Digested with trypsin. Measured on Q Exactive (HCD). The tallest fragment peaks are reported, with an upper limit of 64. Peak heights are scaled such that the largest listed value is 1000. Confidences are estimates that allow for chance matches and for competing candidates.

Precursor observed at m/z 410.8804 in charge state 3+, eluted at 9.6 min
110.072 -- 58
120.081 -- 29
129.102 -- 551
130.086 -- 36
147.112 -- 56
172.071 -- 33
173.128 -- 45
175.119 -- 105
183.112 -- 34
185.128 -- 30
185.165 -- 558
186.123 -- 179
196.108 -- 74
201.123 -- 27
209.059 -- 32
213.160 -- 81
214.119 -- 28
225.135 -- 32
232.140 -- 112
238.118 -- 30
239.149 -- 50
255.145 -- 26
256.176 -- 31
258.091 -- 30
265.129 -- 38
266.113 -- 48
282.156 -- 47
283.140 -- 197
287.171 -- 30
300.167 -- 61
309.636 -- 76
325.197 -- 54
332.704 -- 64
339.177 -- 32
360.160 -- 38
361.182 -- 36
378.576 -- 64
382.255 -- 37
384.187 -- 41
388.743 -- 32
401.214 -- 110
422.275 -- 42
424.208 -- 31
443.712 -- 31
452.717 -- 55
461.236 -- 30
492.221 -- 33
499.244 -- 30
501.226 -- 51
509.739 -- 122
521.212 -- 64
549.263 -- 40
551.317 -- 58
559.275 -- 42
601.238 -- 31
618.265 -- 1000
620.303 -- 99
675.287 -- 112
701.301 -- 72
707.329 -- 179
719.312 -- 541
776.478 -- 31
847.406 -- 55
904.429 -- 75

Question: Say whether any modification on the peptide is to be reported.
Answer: Yes. To be listed: carbamidomethylation on C8.

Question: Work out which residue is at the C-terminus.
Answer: R, arginine.

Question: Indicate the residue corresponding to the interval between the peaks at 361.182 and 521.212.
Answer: A gap of 160.030 fits cysteine (C) with carbamidomethylation, residue mass 160.031.

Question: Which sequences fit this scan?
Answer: LVNGKTPC(cam)EGR
Probability: 0.99
Runners-up: none

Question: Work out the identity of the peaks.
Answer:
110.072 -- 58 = ?
120.081 -- 29 = ?
129.102 -- 551 = ?
130.086 -- 36 = ?
147.112 -- 56 = ?
172.071 -- 33 = internal-NG
173.128 -- 45 = ?
175.119 -- 105 = y1
183.112 -- 34 = ?
185.128 -- 30 = ?
185.165 -- 558 = a2
186.123 -- 179 = internal-GK
196.108 -- 74 = ?
201.123 -- 27 = ?
209.059 -- 32 = ?
213.160 -- 81 = b2
214.119 -- 28 = internal-VN
225.135 -- 32 = ?
232.140 -- 112 = y2
238.118 -- 30 = ?
239.149 -- 50 = ?
255.145 -- 26 = ?
256.176 -- 31 = ?
258.091 -- 30 = internal-PC(cam)
265.129 -- 38 = ?
266.113 -- 48 = ?
282.156 -- 47 = ?
283.140 -- 197 = ?
287.171 -- 30 = internal-GKT
300.167 -- 61 = internal-NGK
309.636 -- 76 = y5^2
325.197 -- 54 = ?
332.704 -- 64 = ?
339.177 -- 32 = ?
360.160 -- 38 = y6^2
361.182 -- 36 = y3
378.576 -- 64 = ?
382.255 -- 37 = ?
384.187 -- 41 = ?
388.743 -- 32 = ?
401.214 -- 110 = internal-NGKT
422.275 -- 42 = ?
424.208 -- 31 = y7^2
443.712 -- 31 = y8-H2O^2
452.717 -- 55 = y8^2
461.236 -- 30 = ?
492.221 -- 33 = ?
499.244 -- 30 = ?
501.226 -- 51 = y9-NH3^2
509.739 -- 122 = y9^2
521.212 -- 64 = y4
549.263 -- 40 = ?
551.317 -- 58 = ?
559.275 -- 42 = y10^2
601.238 -- 31 = y5-NH3
618.265 -- 1000 = y5
620.303 -- 99 = ?
675.287 -- 112 = ?
701.301 -- 72 = y6-H2O
707.329 -- 179 = ?
719.312 -- 541 = y6
776.478 -- 31 = ?
847.406 -- 55 = y7
904.429 -- 75 = y8

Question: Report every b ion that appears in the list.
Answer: b2.